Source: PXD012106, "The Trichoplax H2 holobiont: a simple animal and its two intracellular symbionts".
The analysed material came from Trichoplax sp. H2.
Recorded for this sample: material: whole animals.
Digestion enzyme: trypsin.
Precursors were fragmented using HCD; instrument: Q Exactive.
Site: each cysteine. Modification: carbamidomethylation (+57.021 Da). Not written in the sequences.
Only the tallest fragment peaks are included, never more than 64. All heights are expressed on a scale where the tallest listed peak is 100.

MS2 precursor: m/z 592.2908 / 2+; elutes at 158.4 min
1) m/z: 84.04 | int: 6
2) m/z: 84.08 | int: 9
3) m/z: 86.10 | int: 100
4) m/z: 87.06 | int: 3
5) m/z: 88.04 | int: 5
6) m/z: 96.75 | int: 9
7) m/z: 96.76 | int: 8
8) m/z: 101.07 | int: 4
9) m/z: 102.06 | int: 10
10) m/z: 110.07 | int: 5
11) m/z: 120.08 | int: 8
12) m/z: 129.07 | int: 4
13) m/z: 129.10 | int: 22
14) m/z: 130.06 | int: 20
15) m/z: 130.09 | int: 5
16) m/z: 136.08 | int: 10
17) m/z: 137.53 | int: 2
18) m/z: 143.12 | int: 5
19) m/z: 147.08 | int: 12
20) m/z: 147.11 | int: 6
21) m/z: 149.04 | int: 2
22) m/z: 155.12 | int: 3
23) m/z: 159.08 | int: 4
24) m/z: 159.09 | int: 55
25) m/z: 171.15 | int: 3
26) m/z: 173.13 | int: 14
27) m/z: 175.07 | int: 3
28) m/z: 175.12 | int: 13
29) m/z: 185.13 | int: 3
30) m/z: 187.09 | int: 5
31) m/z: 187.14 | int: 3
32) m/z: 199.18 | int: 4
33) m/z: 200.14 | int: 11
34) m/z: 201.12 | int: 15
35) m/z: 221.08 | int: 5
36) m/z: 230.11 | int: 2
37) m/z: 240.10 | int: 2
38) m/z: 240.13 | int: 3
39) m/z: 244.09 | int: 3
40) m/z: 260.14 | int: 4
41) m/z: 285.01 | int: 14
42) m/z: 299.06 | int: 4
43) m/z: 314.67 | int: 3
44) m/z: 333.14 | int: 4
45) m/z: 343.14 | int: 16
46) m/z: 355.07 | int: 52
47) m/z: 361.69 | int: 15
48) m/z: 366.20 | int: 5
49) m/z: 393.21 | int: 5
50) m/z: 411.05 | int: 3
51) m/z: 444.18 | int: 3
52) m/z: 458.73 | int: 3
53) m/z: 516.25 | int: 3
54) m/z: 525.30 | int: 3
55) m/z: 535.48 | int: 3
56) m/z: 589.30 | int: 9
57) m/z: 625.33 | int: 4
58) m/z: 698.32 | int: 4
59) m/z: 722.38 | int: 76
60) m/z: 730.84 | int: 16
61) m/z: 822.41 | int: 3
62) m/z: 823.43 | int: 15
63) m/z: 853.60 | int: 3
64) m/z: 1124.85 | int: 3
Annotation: 86.10 = imm(L/I); 136.08 = imm(Y); 147.08 = a(2); 159.09 = imm(W); 173.13 = LS-CO internal; 175.07 = b(2); 175.12 = y(1); 201.12 = LS internal; 343.14 = b(3)-H2O; 361.69 = y(6)(2+); 625.33 = y(5); 722.38 = y(6); 823.43 = y(7)
Shortlist:
1. SSWTPYLSSR (near certain)
Mods: none
Formula: C53H78N14O17
Calculated monoisotopic mass: 1182.5669 Da
Protein match: Radial spokehead-like protein (TRIADDRAFT_61253, B3SAG7)
Protein positions: 415-424
Observed mass: 1182.567 Da
Stretches of unproven order: Y6-S9